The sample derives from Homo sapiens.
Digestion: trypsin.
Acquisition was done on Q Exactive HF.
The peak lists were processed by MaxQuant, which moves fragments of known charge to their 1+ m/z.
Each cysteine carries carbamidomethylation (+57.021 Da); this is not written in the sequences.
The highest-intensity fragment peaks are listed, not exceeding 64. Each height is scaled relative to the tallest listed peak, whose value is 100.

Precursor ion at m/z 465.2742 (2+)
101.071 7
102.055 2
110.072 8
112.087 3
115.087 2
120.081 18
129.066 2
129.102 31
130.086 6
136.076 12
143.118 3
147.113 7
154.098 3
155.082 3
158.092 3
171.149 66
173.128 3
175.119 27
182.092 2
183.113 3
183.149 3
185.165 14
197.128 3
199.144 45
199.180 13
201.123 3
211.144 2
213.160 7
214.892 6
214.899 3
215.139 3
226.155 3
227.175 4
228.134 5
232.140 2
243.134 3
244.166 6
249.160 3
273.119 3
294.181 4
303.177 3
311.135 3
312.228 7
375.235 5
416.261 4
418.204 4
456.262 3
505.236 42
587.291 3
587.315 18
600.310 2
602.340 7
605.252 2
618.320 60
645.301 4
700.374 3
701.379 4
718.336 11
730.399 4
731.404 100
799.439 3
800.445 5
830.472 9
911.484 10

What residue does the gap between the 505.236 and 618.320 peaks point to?
Peak-to-peak difference 113.084; matches leucine or isoleucine (L/I), residue mass 113.084.

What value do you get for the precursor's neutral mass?
Neutral mass: 928.534 Da; formula: (m/z − 1.00728) × 2.

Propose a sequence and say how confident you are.
VVILSQDR
Est. probability: 99%

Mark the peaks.
m/z 175.119: y1 +R
m/z 418.204: y3 +QD
m/z 505.236: y4 +S
m/z 618.320: y5 +L
m/z 731.404: y6 +I
m/z 830.472: y7 +V
m/z 199.144: b2 +VV
m/z 312.228: b3 +I
m/z 158.092: y1-NH3
m/z 273.119: y2-NH3
m/z 600.310: y5-H2O
m/z 171.149: a2
m/z 173.128: int LS-CO
m/z 183.113: int LS-H2O
m/z 185.165: int VI-CO
m/z 199.180: int IL-CO
m/z 201.123: int LS
m/z 213.160: int VI
m/z 227.175: int IL
m/z 101.071: imm. Q
m/z 112.087: imm. R-NH3

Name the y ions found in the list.
y1, y3, y4, y5, y6 and y7.

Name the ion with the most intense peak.
mz=731.404; ion=y6; description=the last 6 residues (ILSQDR), charge 1+